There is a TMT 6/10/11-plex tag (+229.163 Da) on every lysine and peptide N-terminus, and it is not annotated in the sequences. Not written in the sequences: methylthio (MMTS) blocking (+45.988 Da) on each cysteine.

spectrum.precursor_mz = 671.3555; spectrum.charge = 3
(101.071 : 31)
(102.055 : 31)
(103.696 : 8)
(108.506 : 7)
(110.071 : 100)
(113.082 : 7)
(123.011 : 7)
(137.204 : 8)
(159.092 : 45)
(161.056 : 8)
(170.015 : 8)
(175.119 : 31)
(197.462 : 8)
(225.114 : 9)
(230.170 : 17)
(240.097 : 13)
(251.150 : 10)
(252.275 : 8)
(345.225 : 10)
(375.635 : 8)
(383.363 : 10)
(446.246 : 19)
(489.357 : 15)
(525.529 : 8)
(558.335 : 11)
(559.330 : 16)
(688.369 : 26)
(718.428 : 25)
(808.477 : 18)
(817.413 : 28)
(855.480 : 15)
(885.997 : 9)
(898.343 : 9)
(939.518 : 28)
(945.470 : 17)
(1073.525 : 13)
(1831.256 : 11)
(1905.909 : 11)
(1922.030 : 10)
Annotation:
175.119 y1 +R
345.225 y3 +GL
558.335 y5 +NV
808.477 y7 +HL
939.518 y8 +M
446.246 b2 +SE
559.330 b3 +L
688.369 b4 +E
817.413 b5 +E
945.470 b6 +Q
1073.525 b7 +Q
251.150 internal HL
101.071 immonium Q
102.055 immonium E
110.071 immonium H
230.170 intact tag
Candidate: SELEEQQMHLNVGLR, probability 99%
Formula: C82[13C]4H143N24[15N]O28S | Error: +4.3 ppm | Backbone bonds with an ion: 10 of 14 | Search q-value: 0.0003 | Organism: Oryctolagus cuniculus | Precursor neutral mass: 2011.045 Da | Order not shown by the fragments: S1-E2, H9-L10, N11-V12, G13-L14

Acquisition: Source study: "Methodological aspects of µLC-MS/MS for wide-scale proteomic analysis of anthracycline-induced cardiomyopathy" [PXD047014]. The sample derives from Oryctolagus cuniculus. Recorded for this sample: strain: New Zealand White; material: left ventricular myocardium; tmt channels: daunorubicin-treated and saline control, 3 animals each. Digestion of the proteins employed trypsin. MS instrument: Q Exactive | fragmentation: HCD.